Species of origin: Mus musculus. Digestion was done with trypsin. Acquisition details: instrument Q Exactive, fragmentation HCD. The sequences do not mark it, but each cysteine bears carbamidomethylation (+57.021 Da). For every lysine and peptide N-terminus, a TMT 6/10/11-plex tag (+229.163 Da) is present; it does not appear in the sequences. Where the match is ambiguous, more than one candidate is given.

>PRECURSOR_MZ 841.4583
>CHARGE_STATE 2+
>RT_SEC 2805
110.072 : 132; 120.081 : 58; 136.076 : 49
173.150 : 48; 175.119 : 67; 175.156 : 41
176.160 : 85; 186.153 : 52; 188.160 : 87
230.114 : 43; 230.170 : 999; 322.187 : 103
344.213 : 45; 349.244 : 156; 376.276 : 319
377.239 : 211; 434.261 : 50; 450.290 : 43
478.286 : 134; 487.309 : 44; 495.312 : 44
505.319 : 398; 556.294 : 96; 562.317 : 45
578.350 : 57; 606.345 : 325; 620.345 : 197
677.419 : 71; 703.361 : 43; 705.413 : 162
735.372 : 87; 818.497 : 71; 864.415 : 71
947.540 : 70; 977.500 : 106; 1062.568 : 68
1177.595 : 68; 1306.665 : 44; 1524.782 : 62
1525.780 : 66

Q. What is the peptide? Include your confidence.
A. FTQVLEDDEK (almost certain, 99%)

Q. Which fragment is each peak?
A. y1 at 376.276; y2 at 505.319; y3 at 620.345; y4 at 735.372; y5 at 864.415; y6 at 977.500; b1 at 377.239; b2 at 478.286; b3 at 606.345; b4 at 705.413; b5 at 818.497; b6 at 947.540; b7 at 1062.568; b8 at 1177.595; y2-H2O at 487.309; a1 at 349.244; a2 at 450.290; a3 at 578.350; a4 at 677.419; TQ internal at 230.114; F immonium at 120.081; intact tag at 230.170

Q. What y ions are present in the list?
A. y1, y2, y3, y4, y5 and y6.

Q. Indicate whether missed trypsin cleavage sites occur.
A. None.